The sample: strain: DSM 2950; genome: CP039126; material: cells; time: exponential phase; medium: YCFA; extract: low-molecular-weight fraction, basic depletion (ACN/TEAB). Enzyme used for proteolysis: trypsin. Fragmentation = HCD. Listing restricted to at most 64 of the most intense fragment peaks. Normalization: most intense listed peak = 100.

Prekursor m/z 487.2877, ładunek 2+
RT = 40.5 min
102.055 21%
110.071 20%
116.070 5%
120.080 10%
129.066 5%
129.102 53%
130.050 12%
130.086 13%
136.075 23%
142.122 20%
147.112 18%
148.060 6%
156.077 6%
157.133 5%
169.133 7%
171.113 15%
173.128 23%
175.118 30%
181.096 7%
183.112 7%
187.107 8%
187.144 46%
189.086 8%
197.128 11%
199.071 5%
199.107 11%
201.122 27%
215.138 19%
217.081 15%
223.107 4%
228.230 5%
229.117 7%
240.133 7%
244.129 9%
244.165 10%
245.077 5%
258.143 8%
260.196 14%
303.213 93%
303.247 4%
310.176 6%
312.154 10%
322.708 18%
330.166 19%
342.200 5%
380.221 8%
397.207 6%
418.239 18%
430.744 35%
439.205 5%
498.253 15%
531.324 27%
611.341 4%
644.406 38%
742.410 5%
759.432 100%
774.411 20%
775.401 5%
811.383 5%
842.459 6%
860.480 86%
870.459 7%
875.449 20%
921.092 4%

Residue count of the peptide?
Its length is 8 residues.

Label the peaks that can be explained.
[(175.118, "y1+ +R"), (303.213, "y2+ +K"), (418.239, "y3+ +D"), (531.324, "y4+ +L"), (644.406, "y5+ +L"), (322.708, "y5++"), (759.432, "y6+ +D"), (380.221, "y6++"), (860.480, "y7+ +T"), (430.744, "y7++"), (215.138, "b2+ +IT"), (330.166, "b3+ +D"), (742.410, "y6-NH3+"), (197.128, "b2-H2O+"), (312.154, "b3-H2O+"), (187.144, "a2+"), (189.086, "int. TD-CO"), (199.071, "int. TD-H2O"), (201.122, "int. DL-CO"), (217.081, "int. TD"), (229.117, "int. DL"), (244.129, "int. DK"), (342.200, "int. DLL")]

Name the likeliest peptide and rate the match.
ITDLLDKR (99%)

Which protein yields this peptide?
PTS transporter subunit EIIA (GXM18_13175, A0ABX6JC24), residues 3 to 10.